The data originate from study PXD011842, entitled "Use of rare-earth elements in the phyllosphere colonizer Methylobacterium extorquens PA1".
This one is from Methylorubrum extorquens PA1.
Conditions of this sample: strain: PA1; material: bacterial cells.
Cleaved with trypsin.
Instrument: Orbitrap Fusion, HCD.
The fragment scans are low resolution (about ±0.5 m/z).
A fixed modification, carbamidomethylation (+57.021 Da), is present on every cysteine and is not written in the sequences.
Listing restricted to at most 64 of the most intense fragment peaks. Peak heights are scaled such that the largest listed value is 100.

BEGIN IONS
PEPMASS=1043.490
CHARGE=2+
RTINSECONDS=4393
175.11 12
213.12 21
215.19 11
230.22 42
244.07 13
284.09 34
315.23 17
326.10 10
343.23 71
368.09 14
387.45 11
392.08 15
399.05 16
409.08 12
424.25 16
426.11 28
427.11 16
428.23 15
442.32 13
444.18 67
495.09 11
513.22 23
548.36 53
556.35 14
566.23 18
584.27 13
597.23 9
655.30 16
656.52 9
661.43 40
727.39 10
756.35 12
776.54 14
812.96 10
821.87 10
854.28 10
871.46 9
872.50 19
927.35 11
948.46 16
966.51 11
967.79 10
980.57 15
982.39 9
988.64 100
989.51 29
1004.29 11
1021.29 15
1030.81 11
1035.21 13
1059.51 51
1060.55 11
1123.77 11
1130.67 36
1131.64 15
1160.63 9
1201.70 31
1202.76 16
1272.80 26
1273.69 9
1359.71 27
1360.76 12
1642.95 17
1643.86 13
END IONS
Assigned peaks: 175.11 = y1 | 548.36 = y4 | 661.43 = y5 | 776.54 = y6 | 988.64 = y8 | 1059.51 = y9 | 1130.67 = y10 | 1201.70 = y11 | 1272.80 = y12 | 1359.71 = y13 | 1642.95 = y16 | 872.50 = y17++ | 230.22 = b2 | 343.23 = b3 | 444.18 = b4 | 727.39 = b7 | 213.12 = b2-NH3 | 315.23 = a3 | 989.51 = y8 iso1 | 1060.55 = y9 iso1 | 1131.64 = y10 iso1 | 1202.76 = y11 iso1 | 1273.69 = y12 iso1 | 1360.76 = y13 iso1 | 1643.86 = y16 iso1
Leading candidate: NDLTPDASAAAAPDDLPFER 99%
Modifications: none; Chemical formula: C89H136N24O34; Share of listed intensity explained: 59%; Bonds covered: 13 of 19; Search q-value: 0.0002